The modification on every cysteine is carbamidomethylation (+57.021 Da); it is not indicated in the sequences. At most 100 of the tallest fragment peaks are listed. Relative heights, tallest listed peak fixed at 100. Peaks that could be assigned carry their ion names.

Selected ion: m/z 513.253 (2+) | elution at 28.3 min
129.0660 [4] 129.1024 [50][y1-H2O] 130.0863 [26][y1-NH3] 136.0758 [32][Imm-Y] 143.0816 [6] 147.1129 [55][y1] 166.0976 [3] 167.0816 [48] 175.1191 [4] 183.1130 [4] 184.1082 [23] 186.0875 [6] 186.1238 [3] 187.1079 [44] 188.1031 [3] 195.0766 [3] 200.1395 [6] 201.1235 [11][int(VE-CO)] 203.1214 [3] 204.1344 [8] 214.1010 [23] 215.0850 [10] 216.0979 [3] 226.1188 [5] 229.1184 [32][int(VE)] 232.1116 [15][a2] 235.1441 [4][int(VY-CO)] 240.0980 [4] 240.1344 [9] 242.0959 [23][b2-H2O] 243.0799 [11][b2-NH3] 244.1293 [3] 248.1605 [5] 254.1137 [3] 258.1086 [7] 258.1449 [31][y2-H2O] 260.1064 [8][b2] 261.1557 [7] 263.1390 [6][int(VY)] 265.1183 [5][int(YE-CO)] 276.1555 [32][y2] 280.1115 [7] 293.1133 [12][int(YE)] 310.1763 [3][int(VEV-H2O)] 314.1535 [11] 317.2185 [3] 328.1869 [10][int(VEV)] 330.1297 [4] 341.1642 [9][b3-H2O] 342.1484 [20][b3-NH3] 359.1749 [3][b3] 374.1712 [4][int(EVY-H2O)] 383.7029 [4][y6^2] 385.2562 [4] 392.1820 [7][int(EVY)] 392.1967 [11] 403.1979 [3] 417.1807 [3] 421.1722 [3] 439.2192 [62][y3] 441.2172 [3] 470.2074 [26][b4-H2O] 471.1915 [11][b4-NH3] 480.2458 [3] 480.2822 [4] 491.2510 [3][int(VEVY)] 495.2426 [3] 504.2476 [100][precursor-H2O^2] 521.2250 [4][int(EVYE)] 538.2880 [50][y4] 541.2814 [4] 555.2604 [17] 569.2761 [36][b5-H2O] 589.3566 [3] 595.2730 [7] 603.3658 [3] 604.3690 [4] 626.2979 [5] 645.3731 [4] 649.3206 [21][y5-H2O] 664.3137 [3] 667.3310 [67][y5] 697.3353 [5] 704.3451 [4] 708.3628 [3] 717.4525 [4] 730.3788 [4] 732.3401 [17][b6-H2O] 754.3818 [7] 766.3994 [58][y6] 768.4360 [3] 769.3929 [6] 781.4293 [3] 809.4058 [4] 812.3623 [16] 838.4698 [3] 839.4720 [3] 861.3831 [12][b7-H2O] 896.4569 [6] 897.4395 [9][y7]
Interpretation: QMVEVYEK
Certainty: 99%
Molecular formula: C45H72N10O15S; Theoretical neutral mass: 1024.4899 Da; Intensity explained: 67%; Backbone bonds with an ion: 7 of 7

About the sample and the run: Species in the dataset: Sulfurospirillum multivorans and Sulfurospirillum cavolei NBRC 109482. Conditions of this sample: material: cells; extract: crude extract, short SDS gel cleanup. enzyme=trypsin. Instrument: Orbitrap Fusion; fragmentation: HCD.